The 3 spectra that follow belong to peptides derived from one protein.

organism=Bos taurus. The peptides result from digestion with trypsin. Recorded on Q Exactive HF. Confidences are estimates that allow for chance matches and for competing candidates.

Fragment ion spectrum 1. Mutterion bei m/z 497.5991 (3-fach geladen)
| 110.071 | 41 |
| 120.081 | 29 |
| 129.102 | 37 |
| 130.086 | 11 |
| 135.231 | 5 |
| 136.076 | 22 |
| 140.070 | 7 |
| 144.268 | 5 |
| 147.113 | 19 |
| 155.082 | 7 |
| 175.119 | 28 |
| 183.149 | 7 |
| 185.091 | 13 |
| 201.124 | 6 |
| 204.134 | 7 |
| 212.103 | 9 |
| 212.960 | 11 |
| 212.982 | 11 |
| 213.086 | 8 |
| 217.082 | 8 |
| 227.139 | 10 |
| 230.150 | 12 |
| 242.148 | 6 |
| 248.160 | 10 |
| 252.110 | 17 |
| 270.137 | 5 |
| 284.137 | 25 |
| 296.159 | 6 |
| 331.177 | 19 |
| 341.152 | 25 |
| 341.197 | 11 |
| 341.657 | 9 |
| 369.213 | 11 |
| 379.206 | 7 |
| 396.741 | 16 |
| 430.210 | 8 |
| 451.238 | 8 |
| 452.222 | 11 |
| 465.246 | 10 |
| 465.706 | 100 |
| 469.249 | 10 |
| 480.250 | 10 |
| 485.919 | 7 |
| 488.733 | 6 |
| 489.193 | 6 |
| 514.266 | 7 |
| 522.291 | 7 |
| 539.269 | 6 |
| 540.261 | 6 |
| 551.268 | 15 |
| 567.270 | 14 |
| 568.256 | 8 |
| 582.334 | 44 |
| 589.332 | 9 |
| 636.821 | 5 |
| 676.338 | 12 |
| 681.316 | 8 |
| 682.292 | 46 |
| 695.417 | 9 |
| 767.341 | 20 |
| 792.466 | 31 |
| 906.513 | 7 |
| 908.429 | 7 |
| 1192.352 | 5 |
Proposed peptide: QTFAHNPLLQHGK
P(correct): 99%
Next best: n/a
Peak labels:
| 110.071 | 41 | (immonium H)
| 120.081 | 29 | (immonium F)
| 129.102 | 37 | (y1-H2O)
| 130.086 | 11 | (y1-NH3)
| 135.231 | 5 | (?)
| 136.076 | 22 | (?)
| 140.070 | 7 | (?)
| 144.268 | 5 | (?)
| 147.113 | 19 | (y1)
| 155.082 | 7 | (?)
| 175.119 | 28 | (?)
| 183.149 | 7 | (?)
| 185.091 | 13 | (?)
| 201.124 | 6 | (?)
| 204.134 | 7 | (y2)
| 212.103 | 9 | (b2-H2O)
| 212.960 | 11 | (?)
| 212.982 | 11 | (?)
| 213.086 | 8 | (b2-NH3)
| 217.082 | 8 | (?)
| 227.139 | 10 | (?)
| 230.150 | 12 | (?)
| 242.148 | 6 | (int LQ)
| 248.160 | 10 | (?)
| 252.110 | 17 | (int HN)
| 270.137 | 5 | (?)
| 284.137 | 25 | (b5-H2O^2+)
| 296.159 | 6 | (?)
| 331.177 | 19 | (?)
| 341.152 | 25 | (?)
| 341.197 | 11 | (y3)
| 341.657 | 9 | (?)
| 369.213 | 11 | (?)
| 379.206 | 7 | (int LQH)
| 396.741 | 16 | (y7^2+)
| 430.210 | 8 | (b4-H2O)
| 451.238 | 8 | (y4-H2O)
| 452.222 | 11 | (y4-NH3)
| 465.246 | 10 | (?)
| 465.706 | 100 | (?)
| 469.249 | 10 | (y4)
| 480.250 | 10 | (?)
| 485.919 | 7 | (?)
| 488.733 | 6 | (?)
| 489.193 | 6 | (?)
| 514.266 | 7 | (?)
| 522.291 | 7 | (y9^2+)
| 539.269 | 6 | (?)
| 540.261 | 6 | (?)
| 551.268 | 15 | (?)
| 567.270 | 14 | (b5-H2O)
| 568.256 | 8 | (b5-NH3)
| 582.334 | 44 | (y5)
| 589.332 | 9 | (?)
| 636.821 | 5 | (?)
| 676.338 | 12 | (?)
| 681.316 | 8 | (b6-H2O)
| 682.292 | 46 | (b6-NH3)
| 695.417 | 9 | (y6)
| 767.341 | 20 | (?)
| 792.466 | 31 | (y7)
| 906.513 | 7 | (y8)
| 908.429 | 7 | (?)
| 1192.352 | 5 | (?)

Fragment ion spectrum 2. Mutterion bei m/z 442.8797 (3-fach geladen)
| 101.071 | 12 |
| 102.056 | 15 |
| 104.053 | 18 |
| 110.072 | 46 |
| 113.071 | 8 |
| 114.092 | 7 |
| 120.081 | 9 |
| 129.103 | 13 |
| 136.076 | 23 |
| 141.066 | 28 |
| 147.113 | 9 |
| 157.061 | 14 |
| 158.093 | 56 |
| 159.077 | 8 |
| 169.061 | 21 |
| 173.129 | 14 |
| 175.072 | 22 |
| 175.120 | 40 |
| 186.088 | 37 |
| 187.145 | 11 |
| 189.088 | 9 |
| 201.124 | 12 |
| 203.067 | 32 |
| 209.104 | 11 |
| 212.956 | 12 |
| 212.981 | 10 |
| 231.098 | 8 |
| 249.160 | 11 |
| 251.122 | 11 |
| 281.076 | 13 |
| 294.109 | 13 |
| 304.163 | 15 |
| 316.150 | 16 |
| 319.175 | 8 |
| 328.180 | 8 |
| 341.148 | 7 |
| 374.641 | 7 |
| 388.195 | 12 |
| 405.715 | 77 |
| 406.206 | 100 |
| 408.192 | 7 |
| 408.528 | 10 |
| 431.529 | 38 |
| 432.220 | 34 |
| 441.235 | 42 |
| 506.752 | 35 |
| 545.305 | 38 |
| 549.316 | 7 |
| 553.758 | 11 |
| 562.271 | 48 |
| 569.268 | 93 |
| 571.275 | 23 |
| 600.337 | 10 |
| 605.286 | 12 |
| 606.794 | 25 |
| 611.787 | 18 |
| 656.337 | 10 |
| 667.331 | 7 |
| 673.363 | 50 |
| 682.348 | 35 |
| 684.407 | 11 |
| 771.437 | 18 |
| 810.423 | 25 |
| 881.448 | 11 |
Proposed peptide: NAEMAHQLQER
P(correct): 99%
Next best: n/a
Peak labels:
| 101.071 | 12 | (immonium Q)
| 102.056 | 15 | (immonium E)
| 104.053 | 18 | (immonium M)
| 110.072 | 46 | (immonium H)
| 113.071 | 8 | (?)
| 114.092 | 7 | (?)
| 120.081 | 9 | (?)
| 129.103 | 13 | (?)
| 136.076 | 23 | (?)
| 141.066 | 28 | (?)
| 147.113 | 9 | (?)
| 157.061 | 14 | (?)
| 158.093 | 56 | (a2)
| 159.077 | 8 | (?)
| 169.061 | 21 | (b2-NH3)
| 173.129 | 14 | (?)
| 175.072 | 22 | (?)
| 175.120 | 40 | (y1)
| 186.088 | 37 | (b2)
| 187.145 | 11 | (?)
| 189.088 | 9 | (?)
| 201.124 | 12 | (?)
| 203.067 | 32 | (?)
| 209.104 | 11 | (int AH)
| 212.956 | 12 | (?)
| 212.981 | 10 | (?)
| 231.098 | 8 | (?)
| 249.160 | 11 | (?)
| 251.122 | 11 | (?)
| 281.076 | 13 | (?)
| 294.109 | 13 | (?)
| 304.163 | 15 | (y2)
| 316.150 | 16 | (?)
| 319.175 | 8 | (?)
| 328.180 | 8 | (y5-H2O^2+)
| 341.148 | 7 | (?)
| 374.641 | 7 | (?)
| 388.195 | 12 | (?)
| 405.715 | 77 | (y6^2+)
| 406.206 | 100 | (?)
| 408.192 | 7 | (?)
| 408.528 | 10 | (?)
| 431.529 | 38 | (?)
| 432.220 | 34 | (y3)
| 441.235 | 42 | (y7^2+)
| 506.752 | 35 | (y8^2+)
| 545.305 | 38 | (y4)
| 549.316 | 7 | (?)
| 553.758 | 11 | (?)
| 562.271 | 48 | (y9-H2O^2+)
| 569.268 | 93 | (?)
| 571.275 | 23 | (y9^2+)
| 600.337 | 10 | (?)
| 605.286 | 12 | (?)
| 606.794 | 25 | (y10^2+)
| 611.787 | 18 | (?)
| 656.337 | 10 | (y5-NH3)
| 667.331 | 7 | (?)
| 673.363 | 50 | (y5)
| 682.348 | 35 | (?)
| 684.407 | 11 | (?)
| 771.437 | 18 | (?)
| 810.423 | 25 | (y6)
| 881.448 | 11 | (?)
Probable second peptide in the scan: SDLYSSGR, charge 2, m/z 442.71; its peaks: 203.067: b2; 316.150: b3; 319.175: y3; 406.206: y4; 569.268: y5; 682.348: y6

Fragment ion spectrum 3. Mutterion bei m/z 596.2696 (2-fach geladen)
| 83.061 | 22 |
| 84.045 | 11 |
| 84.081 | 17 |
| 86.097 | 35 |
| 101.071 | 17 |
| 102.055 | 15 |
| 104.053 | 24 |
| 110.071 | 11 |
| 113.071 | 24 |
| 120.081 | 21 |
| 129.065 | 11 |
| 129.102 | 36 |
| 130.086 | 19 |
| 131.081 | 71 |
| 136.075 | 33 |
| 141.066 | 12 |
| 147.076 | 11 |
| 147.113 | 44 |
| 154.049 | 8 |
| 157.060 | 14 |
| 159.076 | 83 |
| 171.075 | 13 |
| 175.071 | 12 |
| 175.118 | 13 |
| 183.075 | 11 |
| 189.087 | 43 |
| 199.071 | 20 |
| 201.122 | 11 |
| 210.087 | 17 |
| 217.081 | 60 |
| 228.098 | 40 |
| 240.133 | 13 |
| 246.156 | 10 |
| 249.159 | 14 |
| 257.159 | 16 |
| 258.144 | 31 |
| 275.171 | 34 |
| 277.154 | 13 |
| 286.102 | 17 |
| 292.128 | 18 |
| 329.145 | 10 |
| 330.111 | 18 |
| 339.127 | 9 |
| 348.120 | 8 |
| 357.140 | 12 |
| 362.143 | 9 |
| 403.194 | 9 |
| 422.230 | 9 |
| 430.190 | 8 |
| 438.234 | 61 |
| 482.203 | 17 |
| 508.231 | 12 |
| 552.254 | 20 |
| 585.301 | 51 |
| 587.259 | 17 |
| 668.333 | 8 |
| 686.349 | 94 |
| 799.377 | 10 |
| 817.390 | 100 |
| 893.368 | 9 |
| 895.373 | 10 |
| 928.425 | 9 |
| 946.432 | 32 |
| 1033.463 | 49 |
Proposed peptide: ASSEMTFYQK
P(correct): 99%
Next best: n/a
Peak labels:
| 83.061 | 22 | (?)
| 84.045 | 11 | (immonium E-H2O)
| 84.081 | 17 | (immonium K-NH3)
| 86.097 | 35 | (?)
| 101.071 | 17 | (immonium Q)
| 102.055 | 15 | (immonium E)
| 104.053 | 24 | (immonium M)
| 110.071 | 11 | (?)
| 113.071 | 24 | (?)
| 120.081 | 21 | (immonium F)
| 129.065 | 11 | (?)
| 129.102 | 36 | (y1-H2O)
| 130.086 | 19 | (y1-NH3)
| 131.081 | 71 | (a2)
| 136.075 | 33 | (immonium Y)
| 141.066 | 12 | (b2-H2O)
| 147.076 | 11 | (int SS-CO)
| 147.113 | 44 | (y1)
| 154.049 | 8 | (?)
| 157.060 | 14 | (int SS-H2O)
| 159.076 | 83 | (b2)
| 171.075 | 13 | (?)
| 175.071 | 12 | (int SS)
| 175.118 | 13 | (?)
| 183.075 | 11 | (?)
| 189.087 | 43 | (int SE-CO)
| 199.071 | 20 | (int SE-H2O)
| 201.122 | 11 | (?)
| 210.087 | 17 | (?)
| 217.081 | 60 | (int SE)
| 228.098 | 40 | (b3-H2O)
| 240.133 | 13 | (?)
| 246.156 | 10 | (?)
| 249.159 | 14 | (?)
| 257.159 | 16 | (y2-H2O)
| 258.144 | 31 | (y2-NH3)
| 275.171 | 34 | (y2)
| 277.154 | 13 | (?)
| 286.102 | 17 | (?)
| 292.128 | 18 | (int YQ)
| 329.145 | 10 | (?)
| 330.111 | 18 | (int SEM-H2O)
| 339.127 | 9 | (?)
| 348.120 | 8 | (int SEM)
| 357.140 | 12 | (b4-H2O)
| 362.143 | 9 | (?)
| 403.194 | 9 | (?)
| 422.230 | 9 | (?)
| 430.190 | 8 | (?)
| 438.234 | 61 | (y3)
| 482.203 | 17 | (?)
| 508.231 | 12 | (y8-H2O^2+)
| 552.254 | 20 | (?)
| 585.301 | 51 | (y4)
| 587.259 | 17 | (prec-H2O^2+)
| 668.333 | 8 | (y5-H2O)
| 686.349 | 94 | (y5)
| 799.377 | 10 | (y6-H2O)
| 817.390 | 100 | (y6)
| 893.368 | 9 | (?)
| 895.373 | 10 | (?)
| 928.425 | 9 | (y7-H2O)
| 946.432 | 32 | (y7)
| 1033.463 | 49 | (y8)

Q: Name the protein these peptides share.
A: Mitochondrial inner membrane protein OXA1L (OXA1L, Q3SYV3).

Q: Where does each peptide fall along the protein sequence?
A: ASSEMTFYQK (198-207), NAEMAHQLQER (371-381), QTFAHNPLLQHGK (399-411).

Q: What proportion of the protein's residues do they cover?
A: 8% coverage, from 34 of 441 residues.